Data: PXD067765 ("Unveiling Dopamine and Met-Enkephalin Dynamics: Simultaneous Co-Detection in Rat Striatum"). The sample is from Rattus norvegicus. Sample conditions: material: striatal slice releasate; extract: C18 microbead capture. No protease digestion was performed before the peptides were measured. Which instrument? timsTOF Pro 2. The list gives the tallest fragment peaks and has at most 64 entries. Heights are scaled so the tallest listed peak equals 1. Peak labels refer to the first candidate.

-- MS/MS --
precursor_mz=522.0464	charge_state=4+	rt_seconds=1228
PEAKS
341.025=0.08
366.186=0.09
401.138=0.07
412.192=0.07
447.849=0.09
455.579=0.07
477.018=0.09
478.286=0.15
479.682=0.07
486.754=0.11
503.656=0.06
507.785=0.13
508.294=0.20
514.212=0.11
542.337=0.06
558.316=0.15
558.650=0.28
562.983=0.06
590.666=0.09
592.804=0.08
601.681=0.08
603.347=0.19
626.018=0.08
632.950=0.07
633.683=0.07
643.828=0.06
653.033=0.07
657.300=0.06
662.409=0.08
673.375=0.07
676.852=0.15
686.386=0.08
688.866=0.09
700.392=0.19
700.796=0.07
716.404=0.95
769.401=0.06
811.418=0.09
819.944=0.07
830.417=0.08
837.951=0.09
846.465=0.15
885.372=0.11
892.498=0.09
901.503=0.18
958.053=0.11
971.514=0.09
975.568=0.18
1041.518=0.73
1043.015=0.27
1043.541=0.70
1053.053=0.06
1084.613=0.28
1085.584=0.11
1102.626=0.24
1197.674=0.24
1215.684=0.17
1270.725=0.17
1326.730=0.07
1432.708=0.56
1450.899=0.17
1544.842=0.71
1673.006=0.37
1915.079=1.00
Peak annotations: y5 = 603.35, y9 = 1102.63, y10 = 1215.68, y12²⁺ = 716.40, y13 = 1544.84, y14 = 1673.01, y14³⁺ = 558.32, y15²⁺ = 901.50, y16 = 1915.08, y16²⁺ = 958.05, y8-H2O²⁺ = 478.29, y9-H2O = 1084.61, y9-NH3 = 1085.58, y10-H2O = 1197.67, y11-H2O = 1326.73, y15-H2O²⁺ = 892.50, b12-NH3²⁺ = 676.85, b15-H2O²⁺ = 846.47, y14³⁺+i = 558.65
Leading candidate: GILEKISEIEKEIARTQK
How sure: 90%
Not ruled out: nothing close
Modifications: none
Monoisotopic mass: 2084.1841 Da
Error: -13.2 ppm
Intensity explained: 48%
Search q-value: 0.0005
Organism: Rattus norvegicus
Order not fixed by the main ion series: G1-I2, S7-E8, E10-I13, A14-K18